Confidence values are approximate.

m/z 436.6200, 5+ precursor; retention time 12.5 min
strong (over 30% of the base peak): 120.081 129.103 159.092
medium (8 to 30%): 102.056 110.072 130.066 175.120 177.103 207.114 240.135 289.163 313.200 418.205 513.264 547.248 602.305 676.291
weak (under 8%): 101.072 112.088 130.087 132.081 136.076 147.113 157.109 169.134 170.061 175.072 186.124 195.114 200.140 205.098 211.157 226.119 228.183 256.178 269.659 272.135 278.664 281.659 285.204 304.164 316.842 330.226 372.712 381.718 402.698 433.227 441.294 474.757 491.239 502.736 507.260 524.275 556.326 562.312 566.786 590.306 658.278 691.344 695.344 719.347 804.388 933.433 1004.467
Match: RVGKDSFWAKAEKEEENR
Posterior probability: 90%
Next best: none found
Theoretical neutral mass: 2178.0818 Da; Precursor mass error: -8.3 ppm; Intensity explained: 51%; Organism: Homo sapiens; Neutral mass: 2178.064 Da; Residues the ladder does not order: R1-V2, S6-F7
What each peak is:
ion	m/z
imm(E)	102.06
imm(R-17)	112.09
imm(F)	120.08
y1-18	157.11
imm(W)	159.09
y1	175.12
internal GK	186.12
internal AK	200.14
a2	228.18
b2	256.18
b5-18^2+	269.66
y2-17	272.14
b5^2+	278.66
a3	285.20
y2	289.16
b3	313.20
y6^2+	402.70
y3	418.21
b4	441.29
y8^2+	502.74
b9^2+	524.28
y4	547.25
b5	556.33
y9^2+	566.79
y10^2+	602.31
y5-18	658.28
y5	676.29
y11^2+	695.34
y6	804.39
y7	933.43
y8	1004.47

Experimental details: The specimen is from Homo sapiens. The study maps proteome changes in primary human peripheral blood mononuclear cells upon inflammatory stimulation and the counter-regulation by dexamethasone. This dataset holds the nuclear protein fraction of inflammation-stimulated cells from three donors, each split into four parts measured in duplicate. Experimental condition: material: peripheral blood mononuclear cells; treatment: inflammatory stimulation; extract: nuclear proteins; method: Q Exactive LC-MS/MS. The proteins had been digested by trypsin. These are HCD spectra.